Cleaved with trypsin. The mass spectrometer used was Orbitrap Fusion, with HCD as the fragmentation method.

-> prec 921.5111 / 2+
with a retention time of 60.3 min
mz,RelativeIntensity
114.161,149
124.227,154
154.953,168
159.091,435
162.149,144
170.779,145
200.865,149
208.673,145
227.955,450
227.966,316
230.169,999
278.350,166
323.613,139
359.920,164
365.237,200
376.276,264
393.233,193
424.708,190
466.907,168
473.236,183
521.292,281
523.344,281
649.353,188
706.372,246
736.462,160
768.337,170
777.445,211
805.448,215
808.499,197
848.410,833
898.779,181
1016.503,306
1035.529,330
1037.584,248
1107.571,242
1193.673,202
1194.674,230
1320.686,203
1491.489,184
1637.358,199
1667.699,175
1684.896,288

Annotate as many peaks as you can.
376.276 is y1 | 523.344 is y2 | 736.462 is y5 | 1037.584 is y8 | 1193.673 is y10 | 393.233 is b1 | 521.292 is b2 | 649.353 is b3 | 706.372 is b4 | 805.448 is b5 | 1035.529 is b7 | 365.237 is a1 | 777.445 is a5 | 230.169 is whole tag | 1194.674 is y10 M+1

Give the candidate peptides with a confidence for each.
{"[TMT6plex]-YQQGVTEAGGVFK[TMT6plex]": 0.99}

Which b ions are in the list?
b1, b2, b3, b4, b5 and b7.

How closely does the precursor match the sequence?
Theoretical m/z 921.5117; mass error -0.7 ppm.